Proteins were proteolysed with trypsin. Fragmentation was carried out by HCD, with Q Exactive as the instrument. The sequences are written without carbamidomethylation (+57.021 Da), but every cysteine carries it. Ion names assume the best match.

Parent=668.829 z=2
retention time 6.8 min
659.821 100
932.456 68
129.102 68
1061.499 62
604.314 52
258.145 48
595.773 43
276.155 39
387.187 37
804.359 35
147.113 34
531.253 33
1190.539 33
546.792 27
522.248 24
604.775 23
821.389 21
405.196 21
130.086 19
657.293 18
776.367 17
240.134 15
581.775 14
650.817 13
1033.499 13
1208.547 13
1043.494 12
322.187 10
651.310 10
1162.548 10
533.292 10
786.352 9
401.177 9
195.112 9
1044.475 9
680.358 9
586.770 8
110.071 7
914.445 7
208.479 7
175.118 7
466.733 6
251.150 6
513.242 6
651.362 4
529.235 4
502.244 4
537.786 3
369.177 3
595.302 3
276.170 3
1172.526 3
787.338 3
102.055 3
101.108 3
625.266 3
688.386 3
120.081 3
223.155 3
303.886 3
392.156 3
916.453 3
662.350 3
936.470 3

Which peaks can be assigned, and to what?
y1 +K 147.113 | y2 +E 276.155 | y3 +E 405.196 | y4 +K 533.292 | y5 +F 680.358 | y7 +QQ 936.470 | y8++ +R 546.792 | b3 +EDR 401.177 | b4 +Q 529.235 | b5 +Q 657.293 | b6 +F 804.359 | b7 +K 932.456 | b7++ 466.733 | b8 +E 1061.499 | b8++ 531.253 | b9 +E 1190.539 | b9++ 595.773 | y1-H2O 129.102 | y1-NH3 130.086 | y2-H2O 258.145 | y3-H2O 387.187 | y5-H2O 662.350 | y8-H2O++ 537.786 | y9-H2O++ 595.302 | b6-H2O 786.352 | b6-NH3 787.338 | b7-H2O 914.445 | b8-H2O 1043.494 | b8-NH3 1044.475 | b8-H2O++ 522.248 | b9-H2O 1172.526 | b9-H2O++ 586.770 | a1 102.055 | a6 776.367 | a8 1033.499 | a9 1162.548 | parent-H2O++ 659.821 | int. FK 276.170 | immonium K 101.108 | immonium F 120.081

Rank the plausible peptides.
EDRQQFKEEK (prob. 99%)